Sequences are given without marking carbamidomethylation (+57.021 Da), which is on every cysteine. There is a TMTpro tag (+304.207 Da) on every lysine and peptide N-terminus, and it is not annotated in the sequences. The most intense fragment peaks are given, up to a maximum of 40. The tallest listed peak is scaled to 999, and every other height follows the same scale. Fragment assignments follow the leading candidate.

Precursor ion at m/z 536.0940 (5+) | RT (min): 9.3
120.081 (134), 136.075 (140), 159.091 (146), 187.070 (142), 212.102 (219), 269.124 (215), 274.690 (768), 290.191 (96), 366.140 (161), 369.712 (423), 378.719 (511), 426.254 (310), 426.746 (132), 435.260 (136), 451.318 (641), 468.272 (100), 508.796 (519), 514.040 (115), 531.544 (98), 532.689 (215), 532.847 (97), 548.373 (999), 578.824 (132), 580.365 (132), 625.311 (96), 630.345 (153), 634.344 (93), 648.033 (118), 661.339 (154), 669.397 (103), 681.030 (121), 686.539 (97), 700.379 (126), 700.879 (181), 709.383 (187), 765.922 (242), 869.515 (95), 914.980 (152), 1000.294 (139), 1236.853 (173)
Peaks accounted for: 451.32 y1, 548.37 y2, 274.69 y2^2, 630.35 y10^2, 669.40 b3, 378.72 b4^2, 869.52 b5, 435.26 b5^2, 508.80 b6^2, 709.38 b9^2, 765.92 b10^2, 914.98 b13^2, 369.71 b4-H2O^2, 426.25 b5-H2O^2, 426.75 b5-NH3^2, 700.38 b9-H2O^2, 532.69 precursor-NH3^5, 187.07 internal GE, 212.10 internal PN, 269.12 internal PNG, 120.08 F immonium, 159.09 W immonium, 700.88 b9-H2O^2 iso1
First choice: INHSIFWTNLSPNGGGEPK
Conf.: 0.99
Molecular formula: C109[13C]14H188N28[15N]4O34
Theoretical neutral mass: 2675.4317 Da
Mass error: +0.7 ppm
Matched intensity: 77%
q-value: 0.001
From protein: Superoxide dismutase [Mn], mitochondrial (SOD2, P04179)
Precursor neutral mass: 2675.434 Da
Peptide ends: one end was not made by the enzyme
Order not fixed by the main ion series: I1-H3, W7-N9, S11-N13, G14-E17

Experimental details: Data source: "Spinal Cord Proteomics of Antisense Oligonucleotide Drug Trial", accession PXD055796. The analysed material came from Homo sapiens. Sample conditions: run type: fraction series; material: spinal cord tissue; extract: high-pH reversed-phase peptide fraction; fraction: 25. Digest: trypsin. For these measurements the instrument was Orbitrap Astral and fragmentation was done by HCD.